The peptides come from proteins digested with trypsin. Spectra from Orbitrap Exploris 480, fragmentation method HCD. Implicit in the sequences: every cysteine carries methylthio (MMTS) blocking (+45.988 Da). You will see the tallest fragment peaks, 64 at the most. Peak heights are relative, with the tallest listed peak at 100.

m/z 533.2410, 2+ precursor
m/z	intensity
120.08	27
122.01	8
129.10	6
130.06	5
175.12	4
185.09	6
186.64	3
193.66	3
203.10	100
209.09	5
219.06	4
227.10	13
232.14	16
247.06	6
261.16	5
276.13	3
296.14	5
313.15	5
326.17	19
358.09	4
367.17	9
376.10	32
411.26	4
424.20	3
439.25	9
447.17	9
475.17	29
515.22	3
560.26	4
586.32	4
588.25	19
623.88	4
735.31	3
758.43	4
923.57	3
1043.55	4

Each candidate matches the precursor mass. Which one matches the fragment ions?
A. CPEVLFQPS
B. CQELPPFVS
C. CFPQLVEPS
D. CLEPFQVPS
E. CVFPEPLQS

Answer: A

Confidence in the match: 99%
Ion assignments: 203.10 -> y2, 376.10 -> b3, 475.17 -> b4, 120.08 -> immonium F, 326.17 -> internal PEV, 588.25 -> b5, 227.10 -> internal PE, 439.25 -> internal PEVL, 447.17 -> a4, 122.01 -> a1, 247.06 -> b2, 185.09 -> y2-H2O, 209.09 -> internal PE-H2O, 313.15 -> y3-H2O, 358.09 -> b3-H2O, 560.26 -> a5, 219.06 -> a2, 586.32 -> internal PEVLF, 735.31 -> b6, 276.13 -> internal FQ